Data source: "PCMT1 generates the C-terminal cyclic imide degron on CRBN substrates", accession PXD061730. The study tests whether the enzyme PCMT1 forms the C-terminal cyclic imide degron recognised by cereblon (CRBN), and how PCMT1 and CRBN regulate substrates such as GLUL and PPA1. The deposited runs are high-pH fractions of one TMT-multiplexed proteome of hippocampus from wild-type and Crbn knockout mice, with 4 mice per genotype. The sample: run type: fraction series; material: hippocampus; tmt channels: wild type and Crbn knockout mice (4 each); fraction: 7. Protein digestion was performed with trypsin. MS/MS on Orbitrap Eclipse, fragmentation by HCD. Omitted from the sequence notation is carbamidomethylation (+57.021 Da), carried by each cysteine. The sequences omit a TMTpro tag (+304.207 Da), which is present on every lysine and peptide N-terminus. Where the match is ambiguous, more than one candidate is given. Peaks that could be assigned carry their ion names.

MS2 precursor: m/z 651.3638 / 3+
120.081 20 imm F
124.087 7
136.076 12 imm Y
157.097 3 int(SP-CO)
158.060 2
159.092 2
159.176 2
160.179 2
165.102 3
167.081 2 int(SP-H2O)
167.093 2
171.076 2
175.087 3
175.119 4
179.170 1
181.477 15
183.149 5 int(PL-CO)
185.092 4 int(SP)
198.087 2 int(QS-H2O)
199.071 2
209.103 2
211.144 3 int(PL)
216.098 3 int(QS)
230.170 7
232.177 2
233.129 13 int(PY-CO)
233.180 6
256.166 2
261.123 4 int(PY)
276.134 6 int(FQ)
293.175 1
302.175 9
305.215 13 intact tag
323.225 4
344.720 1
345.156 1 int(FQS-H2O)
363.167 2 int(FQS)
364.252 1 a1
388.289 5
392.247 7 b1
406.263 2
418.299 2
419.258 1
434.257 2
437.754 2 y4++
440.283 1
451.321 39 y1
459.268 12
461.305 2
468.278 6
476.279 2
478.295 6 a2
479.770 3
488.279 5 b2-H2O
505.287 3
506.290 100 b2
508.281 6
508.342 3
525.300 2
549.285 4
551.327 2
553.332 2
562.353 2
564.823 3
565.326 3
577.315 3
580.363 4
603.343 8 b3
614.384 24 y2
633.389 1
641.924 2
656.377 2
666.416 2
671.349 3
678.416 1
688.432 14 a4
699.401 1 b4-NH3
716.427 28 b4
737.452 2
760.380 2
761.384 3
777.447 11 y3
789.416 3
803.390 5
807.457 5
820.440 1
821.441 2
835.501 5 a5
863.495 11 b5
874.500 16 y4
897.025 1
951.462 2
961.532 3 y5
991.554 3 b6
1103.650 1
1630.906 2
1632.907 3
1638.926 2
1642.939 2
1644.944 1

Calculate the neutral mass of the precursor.
By the relation M = (m/z − 1.00728) × 3, M is 1951.070 Da.

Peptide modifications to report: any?
No modifications to list.

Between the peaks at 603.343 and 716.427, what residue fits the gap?
Subtraction gives 113.084, which matches the residue mass of leucine or isoleucine (L/I) (113.084).

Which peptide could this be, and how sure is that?
SNPLFQSPYYK
Match confidence: very strong

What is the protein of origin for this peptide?
Protocadherin Fat 2 (FAT2, Q9NYQ8, Homo sapiens), residues 2167 to 2177; it is shared, with other genes numbering 1.

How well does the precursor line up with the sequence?
That is an error of -0.2 ppm, since the calculated m/z is 651.3640.

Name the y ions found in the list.
y1, y2, y3, y4 and y5.